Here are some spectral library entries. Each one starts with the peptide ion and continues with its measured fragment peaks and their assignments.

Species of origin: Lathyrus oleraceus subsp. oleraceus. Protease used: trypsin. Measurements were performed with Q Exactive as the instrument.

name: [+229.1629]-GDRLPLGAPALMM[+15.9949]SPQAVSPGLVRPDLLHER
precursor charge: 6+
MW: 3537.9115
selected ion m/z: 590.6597
mz 110.069, h 11, id imm. H
mz 115.087, h 9
mz 143.118, h 5
mz 155.081, h 7, id int(PG)
mz 157.097, h 7, id int(SP-CO)
mz 167.081, h 4, id int(SP-H2O)
mz 169.097, h 5, id int(AP)
mz 172.109, h 3, id int(QA-CO)
mz 175.119, h 17, id y1
mz 185.092, h 3, id int(SP)
mz 198.058, h 3
mz 198.124, h 4, id int(PQ-CO)
mz 200.103, h 3, id int(QA)
mz 226.119, h 16, id int(PQ)
mz 230.170, h 3, id cleaved tag
mz 242.114, h 4, id int(SPG)
mz 253.247, h 7
mz 255.254, h 6
mz 257.260, h 4
mz 259.267, h 3
mz 267.109, h 4, id int(HE)
mz 268.165, h 5, id int(PLG)
mz 297.155, h 9, id int(PQA)
mz 304.161, h 4, id y2
mz 341.218, h 4
mz 424.194, h 4, id y3-NH3
mz 441.220, h 10, id y3
mz 558.317, h 3, id b3
mz 588.849, h 3
mz 645.391, h 3
mz 654.374, h 5, id b4-NH3
mz 667.388, h 19, id y5
mz 735.414, h 7
mz 822.447, h 5
mz 853.547, h 3
mz 879.469, h 12, id y7
mz 921.528, h 6, id b7-NH3
mz 938.561, h 9, id b7
mz 981.604, h 20, id a8
mz 992.562, h 7
mz 1009.600, h 34, id b8
mz 1062.664, h 3
mz 1078.657, h 3, id a9
mz 1106.647, h 33, id b9
mz 1134.634, h 4, id y9
mz 1149.696, h 39, id a10
mz 1177.689, h 100, id b10
mz 1247.718, h 4, id y10
mz 1262.784, h 31, id a11
mz 1287.721, h 4, id y11-NH3
mz 1290.768, h 79, id b11
mz 1304.743, h 23, id y11
mz 1384.772, h 5, id y12-NH3
mz 1393.816, h 4, id a12
mz 1401.795, h 40, id y12
mz 1421.812, h 24, id b12
mz 1488.827, h 26, id y13
mz 1563.886, h 4
mz 1568.853, h 3, id b13
mz 1587.898, h 13, id y14
mz 1642.934, h 3
mz 1658.933, h 22, id y15
mz 1769.969, h 10, id y16-NH3
mz 1786.991, h 8, id y16
Probability correct: 95%

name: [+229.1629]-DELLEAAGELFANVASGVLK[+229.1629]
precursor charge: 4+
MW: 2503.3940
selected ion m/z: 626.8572
mz 120.081, h 21, id imm. F
mz 133.086, h 2
mz 159.076, h 2, id int(AS)
mz 169.097, h 2
mz 170.045, h 3
mz 186.087, h 6, id int(AN)
mz 186.124, h 6, id int(NV-CO)
mz 187.071, h 15, id int(GE)
mz 191.118, h 6, id int(FA-CO)
mz 200.103, h 2, id int(AAG)
mz 201.087, h 3, id int(EA)
mz 214.119, h 6, id int(NV)
mz 215.138, h 3, id int(EL-CO)
mz 219.113, h 7, id int(FA)
mz 230.170, h 17, id cleaved tag
mz 233.165, h 5, id int(LF-CO)
mz 240.135, h 4
mz 243.134, h 8, id int(EL)
mz 253.248, h 37
mz 254.112, h 3
mz 255.253, h 35
mz 257.262, h 26
mz 258.109, h 6, id int(AGE)
mz 259.266, h 15
mz 261.160, h 4, id int(LF)
mz 285.156, h 7, id int(ANV)
mz 300.155, h 6, id int(GEL)
mz 329.146, h 3, id int(EAAG)
mz 333.155, h 7, id int(FAN)
mz 345.197, h 8, id b1
mz 371.191, h 2, id int(AGEL)
mz 375.272, h 2
mz 376.275, h 73, id y1
mz 387.203, h 3
mz 404.230, h 2
mz 432.224, h 2, id int(FANV)
mz 446.244, h 8, id a2
mz 474.240, h 45, id b2
mz 488.355, h 3
mz 489.360, h 79, id y2
mz 514.776, h 7
mz 535.399, h 2
mz 535.763, h 3
mz 548.185, h 2
mz 559.328, h 10, id a3
mz 569.315, h 3, id b3-H2O
mz 570.389, h 4
mz 587.323, h 100, id b3
mz 588.427, h 10, id y3
mz 645.450, h 23, id y4
mz 672.413, h 4, id a4
mz 700.408, h 88, id b4
mz 732.482, h 27, id y5
mz 801.457, h 3, id a5
mz 803.519, h 28, id y6
mz 829.451, h 92, id b5
mz 900.489, h 49, id b6
mz 971.526, h 18, id b7
mz 1028.550, h 12, id b8
mz 1070.398, h 3
mz 1157.590, h 14, id b9
mz 1176.829, h 4
mz 1396.996, h 4
mz 2505.683, h 5
Probability correct: 99%

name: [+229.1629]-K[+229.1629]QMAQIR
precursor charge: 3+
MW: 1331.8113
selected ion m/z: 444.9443
mz 110.072, h 22
mz 112.087, h 3, id imm. R-NH3
mz 116.071, h 3
mz 158.093, h 7, id y1-NH3
mz 173.150, h 4
mz 175.119, h 17, id y1
mz 176.160, h 2
mz 186.153, h 3
mz 188.160, h 2
mz 197.129, h 2
mz 200.103, h 3
mz 209.140, h 4
mz 230.170, h 38, id cleaved tag
mz 237.135, h 4
mz 247.197, h 3
mz 248.181, h 2
mz 253.251, h 100
mz 255.250, h 73
mz 257.265, h 52
mz 259.270, h 32
mz 280.220, h 5
mz 282.179, h 2
mz 288.203, h 3, id y2
mz 290.692, h 7
mz 294.218, h 3, id b1^2
mz 306.706, h 4
mz 331.143, h 3
mz 339.234, h 3
mz 344.250, h 3
mz 359.028, h 4
mz 367.229, h 21
mz 376.276, h 21
mz 384.256, h 10
mz 432.308, h 3
mz 467.294, h 3
mz 467.800, h 5
mz 475.344, h 24
mz 487.301, h 6, id y4
mz 495.288, h 49
mz 523.815, h 3
mz 557.347, h 3
mz 580.376, h 5
mz 588.352, h 5
mz 608.371, h 14
mz 612.404, h 7
mz 618.338, h 3, id y5
mz 715.486, h 17, id b2
mz 721.456, h 3
mz 746.397, h 6, id y6
mz 780.474, h 3
mz 818.531, h 16, id a3
mz 846.527, h 26, id b3
mz 917.565, h 20, id b4
mz 1017.579, h 2
mz 1017.629, h 13, id a5
mz 1018.570, h 5
mz 1022.589, h 13
mz 1024.587, h 15
mz 1045.626, h 14, id b5
mz 1103.656, h 5
mz 1174.789, h 3
mz 1176.698, h 14
mz 1178.702, h 34
mz 1332.815, h 21, id precursor
Probability correct: 99%

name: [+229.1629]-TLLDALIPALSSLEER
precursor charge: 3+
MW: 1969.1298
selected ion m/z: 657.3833
mz 110.072, h 3
mz 116.071, h 2
mz 120.081, h 3
mz 141.102, h 12, id int(PA-CO)
mz 158.093, h 5, id y1-NH3
mz 168.446, h 1
mz 169.097, h 20, id int(PA)
mz 171.370, h 2
mz 173.128, h 2, id int(LS-CO)
mz 173.150, h 3
mz 175.118, h 14, id y1
mz 201.124, h 3, id int(LS)
mz 215.140, h 2
mz 230.170, h 11, id cleaved tag
mz 232.364, h 2
mz 232.466, h 2
mz 245.343, h 2
mz 250.196, h 2
mz 252.572, h 2
mz 253.246, h 15
mz 254.113, h 2
mz 255.251, h 7
mz 257.965, h 2
mz 259.267, h 4
mz 269.125, h 3
mz 270.145, h 4
mz 282.182, h 5, id int(IPA)
mz 295.985, h 2
mz 303.222, h 3, id a1
mz 304.162, h 8, id y2
mz 312.403, h 2
mz 319.091, h 2
mz 319.217, h 2
mz 331.217, h 6, id b1
mz 351.202, h 3
mz 376.277, h 3
mz 416.305, h 3, id a2
mz 433.207, h 3, id y3
mz 434.902, h 2
mz 438.236, h 3
mz 444.302, h 20, id b2
mz 523.032, h 4
mz 557.387, h 7, id b3
mz 574.335, h 3
mz 578.306, h 3
mz 601.523, h 3
mz 633.320, h 8, id y5
mz 661.972, h 3
mz 672.413, h 100, id b4
mz 715.455, h 4, id a5
mz 720.354, h 16, id y6
mz 743.450, h 78, id b5
mz 827.618, h 5
mz 828.539, h 11, id a6
mz 833.436, h 11, id y7
mz 856.538, h 28, id b6
mz 904.477, h 5, id y8
mz 984.505, h 4, id y9-NH3
mz 1001.528, h 48, id y9
mz 1089.085, h 4
mz 1400.608, h 5
mz 1545.438, h 5
mz 1624.734, h 6
mz 1813.609, h 6
Probability correct: 99%